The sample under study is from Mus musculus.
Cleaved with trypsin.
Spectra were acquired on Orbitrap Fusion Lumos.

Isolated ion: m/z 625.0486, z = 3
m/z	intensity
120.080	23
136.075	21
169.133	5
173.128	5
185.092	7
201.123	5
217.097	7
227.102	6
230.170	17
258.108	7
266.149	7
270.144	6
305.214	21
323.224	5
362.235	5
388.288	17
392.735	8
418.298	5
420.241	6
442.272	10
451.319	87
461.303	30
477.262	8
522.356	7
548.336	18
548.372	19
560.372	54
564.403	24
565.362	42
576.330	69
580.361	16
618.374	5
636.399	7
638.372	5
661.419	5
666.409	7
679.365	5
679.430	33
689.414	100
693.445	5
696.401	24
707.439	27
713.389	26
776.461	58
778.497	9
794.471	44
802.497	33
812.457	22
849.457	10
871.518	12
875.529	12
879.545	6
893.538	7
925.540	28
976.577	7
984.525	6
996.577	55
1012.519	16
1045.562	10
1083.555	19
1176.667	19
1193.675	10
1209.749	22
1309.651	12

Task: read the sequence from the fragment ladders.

Charge 3+ and m/z 625.0486 put the neutral mass of the precursor at 1872.124 Da.

In the y series, reading runs from the C-terminus and begins at water plus a proton (19.018):
y1 451.319: +432.301 = K(+304.21)
y2 564.403: +113.084 = L/I
y3 679.430: +115.027 = D
y4 778.497: +99.067 = V
y5 879.545: +101.048 = T
The whole peptide (MH+) lies 993.59 above the last y ion, matching residues left unassigned

The b ladder begins at 1.007 (a proton) and is read from the N-terminus:
b1 362.235: +361.228 = G with the terminal +304.21
b2 461.303: +99.068 = V
b3 560.372: +99.069 = V
b4 707.439: +147.067 = F
b5 794.471: +87.032 = S
b6 893.538: +99.067 = V

The complement of y 879.545 lies 101.06 from b 893.538: T

The peptide assignment is [TMTpro]-GVVFSVTTVDLK[TMTpro], for which the calculated mass is 1872.122 Da. Note that the steps do not separate L from I.

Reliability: 99%
Ions assigned:
ion	m/z
y1	451.32
b5-H2O	776.46
b3	560.37
b5	794.47
y3	679.43
b2	461.30
b4	707.44
y2	564.40
F immonium	120.08
intact tag	305.21
b6-H2O	875.53
y4	778.50
b6	893.54
b7-H2O	976.58
y5	879.55
b1	362.24
y3-H2O	661.42
Probably co-isolated: [TMTpro]-DGVILC[Carbamidomethyl]TLMNK[TMTpro] [z=3] - b2 477.26, y2 565.36, b3 576.33, b4 689.41, y3 696.40, b5 802.50, b8 1176.67